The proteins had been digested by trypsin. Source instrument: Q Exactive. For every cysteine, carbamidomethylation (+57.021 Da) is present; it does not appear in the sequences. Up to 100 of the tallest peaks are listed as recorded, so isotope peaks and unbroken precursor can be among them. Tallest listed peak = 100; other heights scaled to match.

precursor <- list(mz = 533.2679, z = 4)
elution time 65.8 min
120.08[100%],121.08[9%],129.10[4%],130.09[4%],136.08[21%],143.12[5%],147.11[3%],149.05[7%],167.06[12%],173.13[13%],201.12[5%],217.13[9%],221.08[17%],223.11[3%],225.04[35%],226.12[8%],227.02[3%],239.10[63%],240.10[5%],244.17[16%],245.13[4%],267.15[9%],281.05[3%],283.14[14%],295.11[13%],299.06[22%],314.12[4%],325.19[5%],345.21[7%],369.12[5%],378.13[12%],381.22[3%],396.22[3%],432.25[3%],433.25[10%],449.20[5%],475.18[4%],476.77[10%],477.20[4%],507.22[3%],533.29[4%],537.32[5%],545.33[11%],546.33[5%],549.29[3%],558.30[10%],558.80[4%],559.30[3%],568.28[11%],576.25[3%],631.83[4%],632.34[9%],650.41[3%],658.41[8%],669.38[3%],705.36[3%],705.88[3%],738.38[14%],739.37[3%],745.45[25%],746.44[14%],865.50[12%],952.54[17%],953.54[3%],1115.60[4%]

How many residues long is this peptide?
It contains 17 residues.

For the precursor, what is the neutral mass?
2129.042 Da, the result of (m/z minus 1.00728) times 4.

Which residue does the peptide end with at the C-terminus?
Lysine (K)

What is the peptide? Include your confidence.
#1 FDDVPFFFYSSQLRPHK [near certain, 99%]

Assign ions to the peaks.
120.08 (F immonium); 121.08 (F immonium iso1); 129.10 (y_1-H2O); 130.09 (y_1-NH3); 136.08 (Y immonium); 147.11 (y_1); 267.15 (y_2-NH3); 378.13 (b_3); 381.22 (y_3); 433.25 (y_7 2+); 449.20 (a_4); 476.77 (y_8 2+); 477.20 (b_4); 537.32 (y_4); 549.29 (y_9-H2O 2+); 558.30 (y_9 2+); 558.80 (y_9 2+ iso1); 559.30 (y_9 2+ iso2); 631.83 (y_10 2+); 650.41 (y_5); 705.36 (y_11 2+); 865.50 (y_7); 952.54 (y_8); 953.54 (y_8 iso1); 1115.60 (y_9)

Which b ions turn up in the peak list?
b3 and b4.